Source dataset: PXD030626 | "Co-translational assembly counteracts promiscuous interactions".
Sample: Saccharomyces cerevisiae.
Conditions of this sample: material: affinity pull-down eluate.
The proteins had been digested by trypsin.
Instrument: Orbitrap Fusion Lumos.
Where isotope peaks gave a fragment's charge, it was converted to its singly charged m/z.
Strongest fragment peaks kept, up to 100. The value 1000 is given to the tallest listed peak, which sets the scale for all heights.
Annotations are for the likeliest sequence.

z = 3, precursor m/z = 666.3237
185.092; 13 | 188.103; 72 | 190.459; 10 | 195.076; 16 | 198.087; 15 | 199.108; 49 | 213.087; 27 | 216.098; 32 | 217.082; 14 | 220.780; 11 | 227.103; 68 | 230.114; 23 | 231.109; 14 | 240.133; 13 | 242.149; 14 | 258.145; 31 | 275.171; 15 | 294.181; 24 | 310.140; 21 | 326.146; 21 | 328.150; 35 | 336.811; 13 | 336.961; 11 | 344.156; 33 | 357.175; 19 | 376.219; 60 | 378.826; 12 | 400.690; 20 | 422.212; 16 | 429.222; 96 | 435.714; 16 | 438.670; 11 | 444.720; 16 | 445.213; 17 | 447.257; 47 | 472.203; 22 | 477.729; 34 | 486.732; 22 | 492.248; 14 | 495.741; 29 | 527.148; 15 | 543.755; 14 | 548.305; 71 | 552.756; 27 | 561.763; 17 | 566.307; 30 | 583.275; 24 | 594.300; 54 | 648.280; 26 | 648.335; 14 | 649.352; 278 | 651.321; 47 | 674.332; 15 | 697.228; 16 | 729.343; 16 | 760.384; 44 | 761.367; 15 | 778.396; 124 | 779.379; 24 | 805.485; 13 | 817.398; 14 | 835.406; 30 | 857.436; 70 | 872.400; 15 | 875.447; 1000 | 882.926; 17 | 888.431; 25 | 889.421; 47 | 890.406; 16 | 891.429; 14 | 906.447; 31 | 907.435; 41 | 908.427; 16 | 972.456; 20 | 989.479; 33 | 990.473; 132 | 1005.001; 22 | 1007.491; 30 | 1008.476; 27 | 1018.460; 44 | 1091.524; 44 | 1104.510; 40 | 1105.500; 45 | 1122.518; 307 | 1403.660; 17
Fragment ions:
m/z 275.171: y2 +QK
m/z 376.219: y3 +T
m/z 447.257: y4 +A
m/z 548.305: y5 +T
m/z 649.352: y6 +T
m/z 778.396: y7 +E
m/z 875.447: y8 +P
m/z 990.473: y9 +D
m/z 495.741: y9 2+
m/z 1091.524: y10 +T
m/z 1403.660: y14
m/z 216.098: b2 +NT
m/z 344.156: b3 +Q
m/z 594.300: b5 +LH
m/z 651.321: b6 +G
m/z 835.406: b8 +PS
m/z 906.447: b9 +A
m/z 1007.491: b10 +T
m/z 1122.518: b11 +D
m/z 561.763: b11 2+
m/z 258.145: y2-NH3
m/z 760.384: y7-H2O
m/z 761.367: y7-NH3
m/z 857.436: y8-H2O
m/z 429.222: y8-H2O 2+
m/z 972.456: y9-H2O
m/z 486.732: y9-H2O 2+
m/z 882.926: y17-NH3 2+
m/z 198.087: b2-H2O
m/z 326.146: b3-H2O
m/z 817.398: b8-H2O
m/z 888.431: b9-H2O
m/z 889.421: b9-NH3
m/z 444.720: b9-H2O 2+
m/z 445.213: b9-NH3 2+
m/z 989.479: b10-H2O
m/z 1104.510: b11-H2O
m/z 1105.500: b11-NH3
m/z 552.756: b11-H2O 2+
m/z 188.103: a2
m/z 566.307: a5
m/z 185.092: internal-PS
m/z 199.108: internal-PE-CO
m/z 213.087: internal-DP
m/z 217.082: internal-TD
m/z 227.103: internal-PE
m/z 230.114: internal-TQ
m/z 242.149: internal-QL
m/z 310.140: internal-PET-H2O
m/z 328.150: internal-PET
m/z 357.175: internal-PSAT
m/z 472.203: internal-PSATD
Hits:
1. NTQLHGPSATDPETTATQK - 0.99
Mods: none; Elemental formula: C82H133N25O33; Error: -0.2 ppm; Bond coverage: 14 of 18; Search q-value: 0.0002; From protein: Mediator of RNA polymerase II transcription subunit 14 (RGR1, P19263); Organism: Saccharomyces cerevisiae; Order taken from the database: N1-T2, L4-H5, P7-S8, Q18-K19